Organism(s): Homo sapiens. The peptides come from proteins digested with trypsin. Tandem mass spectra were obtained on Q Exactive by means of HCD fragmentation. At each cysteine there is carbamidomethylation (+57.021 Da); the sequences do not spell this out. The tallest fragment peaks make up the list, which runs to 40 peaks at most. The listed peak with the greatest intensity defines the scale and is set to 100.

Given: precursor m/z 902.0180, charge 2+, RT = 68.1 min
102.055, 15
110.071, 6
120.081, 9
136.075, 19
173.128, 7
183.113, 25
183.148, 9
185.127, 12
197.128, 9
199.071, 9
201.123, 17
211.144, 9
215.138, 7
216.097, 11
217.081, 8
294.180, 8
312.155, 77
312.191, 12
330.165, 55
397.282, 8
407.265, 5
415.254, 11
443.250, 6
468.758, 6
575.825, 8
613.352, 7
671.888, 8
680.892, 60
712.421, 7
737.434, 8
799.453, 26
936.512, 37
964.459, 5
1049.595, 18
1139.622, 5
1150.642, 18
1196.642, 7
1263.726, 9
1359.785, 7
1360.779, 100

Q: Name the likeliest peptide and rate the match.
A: LSEIPLTLHSVSELVR(+10.01)
Certainty: 99%

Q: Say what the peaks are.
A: {"immonium E": 102.055, "immonium H": 110.071, "a2": 173.128, "b2-H2O": 183.113, "internal IP-CO": 183.148, "y1": 185.127, "internal LT-H2O": 197.128, "internal SE-H2O": 199.071, "b2": 201.123, "internal IP": 211.144, "internal LT": 215.138, "internal SE": 217.081, "internal PLT-H2O": 294.180, "b3-H2O": 312.155, "internal PLT": 312.191, "b3": 330.165, "y3": 397.282, "a4": 415.254, "b4": 443.250, "y8^2+": 468.758, "y10^2+": 575.825, "y5": 613.352, "y12-H2O^2+": 671.888, "y12^2+": 680.892, "y6": 712.421, "y13^2+": 737.434, "y7": 799.453, "y8": 936.512, "y9": 1049.595, "y10": 1150.642, "y11": 1263.726, "y12": 1360.779}

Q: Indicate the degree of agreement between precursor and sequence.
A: theoretical_mz=902.0161; error=+2.1 ppm.

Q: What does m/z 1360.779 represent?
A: The peak at m/z 1360.779 comes from y12, that is, the last 12 residues (PLTLHSVSELVR), charge 1+.

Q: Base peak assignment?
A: The peak at m/z 1360.779 comes from y12, that is, the last 12 residues (PLTLHSVSELVR), charge 1+.

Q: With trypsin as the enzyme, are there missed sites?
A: Zero missed sites.